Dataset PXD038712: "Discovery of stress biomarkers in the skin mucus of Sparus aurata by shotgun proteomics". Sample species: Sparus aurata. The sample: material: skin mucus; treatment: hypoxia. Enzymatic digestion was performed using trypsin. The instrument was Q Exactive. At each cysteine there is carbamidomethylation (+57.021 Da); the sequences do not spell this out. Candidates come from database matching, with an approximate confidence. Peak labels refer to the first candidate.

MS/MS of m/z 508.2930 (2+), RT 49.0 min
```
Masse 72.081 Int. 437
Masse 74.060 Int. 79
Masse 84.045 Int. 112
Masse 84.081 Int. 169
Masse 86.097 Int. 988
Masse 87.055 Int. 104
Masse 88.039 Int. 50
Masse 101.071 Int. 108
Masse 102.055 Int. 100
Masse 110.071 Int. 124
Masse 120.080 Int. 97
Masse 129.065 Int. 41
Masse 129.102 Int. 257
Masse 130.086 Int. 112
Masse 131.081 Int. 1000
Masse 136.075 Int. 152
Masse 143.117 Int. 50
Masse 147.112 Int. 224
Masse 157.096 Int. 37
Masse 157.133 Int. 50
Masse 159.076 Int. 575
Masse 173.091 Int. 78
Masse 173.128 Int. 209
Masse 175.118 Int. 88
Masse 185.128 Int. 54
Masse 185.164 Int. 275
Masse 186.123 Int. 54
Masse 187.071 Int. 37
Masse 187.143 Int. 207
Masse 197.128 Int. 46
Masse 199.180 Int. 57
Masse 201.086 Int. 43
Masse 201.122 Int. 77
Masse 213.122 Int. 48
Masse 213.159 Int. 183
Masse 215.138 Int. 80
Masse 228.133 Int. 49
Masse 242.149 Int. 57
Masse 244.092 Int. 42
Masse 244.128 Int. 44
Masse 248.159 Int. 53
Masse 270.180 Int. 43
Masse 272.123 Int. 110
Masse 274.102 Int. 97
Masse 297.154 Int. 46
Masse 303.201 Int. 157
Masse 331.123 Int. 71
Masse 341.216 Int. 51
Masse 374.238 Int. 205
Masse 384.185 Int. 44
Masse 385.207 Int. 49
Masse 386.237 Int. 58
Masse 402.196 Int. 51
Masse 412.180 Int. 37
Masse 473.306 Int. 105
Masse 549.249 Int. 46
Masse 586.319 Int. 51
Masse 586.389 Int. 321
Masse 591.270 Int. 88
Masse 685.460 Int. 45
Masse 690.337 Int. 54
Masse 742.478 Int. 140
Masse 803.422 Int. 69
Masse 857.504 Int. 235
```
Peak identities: y1 +K 147.112, y3 +GV 303.201, y4 +A 374.238, y5 +V 473.306, y6 +L 586.389, y7 +V 685.460, y8 +G 742.478, y9 +D 857.504, b2 +SA 159.076, b3 +D 274.102, b4 +G 331.123, y1-18 129.102, y1-17 130.086, b5-18 412.180, a2 131.081, internal-AG-28 101.071, internal-AG 129.065, internal-GV 157.096, internal-VL-28 185.164, internal-AD 187.071, internal-VL 213.159, internal-VAG 228.133, internal-ADG 244.092, internal-GVL 270.180, internal-DGV 272.123, internal-LVAG 341.216, internal-DGVL 385.207, immonium V 72.081, immonium K-17 84.081, immonium L/I 86.097, immonium D 88.039
Peptide: SADGVLVAGVK
Est. probability: 99%
Molecular formula: C44H78N12O15
Precursor mass error: +0.5 ppm
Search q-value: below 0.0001
Protein's organism: Sparus aurata
Observed mass: 1014.571 Da